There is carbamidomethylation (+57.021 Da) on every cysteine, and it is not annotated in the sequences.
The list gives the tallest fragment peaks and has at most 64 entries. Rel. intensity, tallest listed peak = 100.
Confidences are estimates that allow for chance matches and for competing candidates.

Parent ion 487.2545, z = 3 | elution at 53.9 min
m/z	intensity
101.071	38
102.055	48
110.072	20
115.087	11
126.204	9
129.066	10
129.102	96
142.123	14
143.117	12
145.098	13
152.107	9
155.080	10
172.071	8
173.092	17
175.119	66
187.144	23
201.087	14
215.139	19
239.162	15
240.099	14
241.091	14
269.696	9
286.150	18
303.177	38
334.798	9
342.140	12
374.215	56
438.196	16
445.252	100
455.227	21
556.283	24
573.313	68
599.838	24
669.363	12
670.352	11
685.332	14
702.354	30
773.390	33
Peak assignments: 101.07 -> imm Q, 102.06 -> imm E, 145.10 -> int. TA-CO, 155.08 -> int. TA-H2O, 172.07 -> int. NG, 173.09 -> int. TA, 175.12 -> y1, 187.14 -> a2, 201.09 -> int. AE, 215.14 -> b2, 286.15 -> y2-NH3, 303.18 -> y2, 374.22 -> y3, 445.25 -> y4, 455.23 -> b5-H2O, 556.28 -> y5-NH3, 573.31 -> y5, 669.36 -> b7-H2O, 685.33 -> y6-NH3, 702.35 -> y6, 773.39 -> y7
Top hit: LTNGSLTAEQAAQR [99%]
Mods: none; Error: -0.7 ppm; Bonds covered: 8 of 13; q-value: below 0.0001; Protein match: Uncharacterized protein (LtaPh_2209500, A0A640KGX4); Order taken from the database: L1-T2, N3-T7

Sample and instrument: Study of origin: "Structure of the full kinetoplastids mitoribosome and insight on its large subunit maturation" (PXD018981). The study's record names Leishmania tarentolae and Trypanosoma cruzi cruzi. The peptides come from proteins digested with trypsin. Instrument: Q Exactive.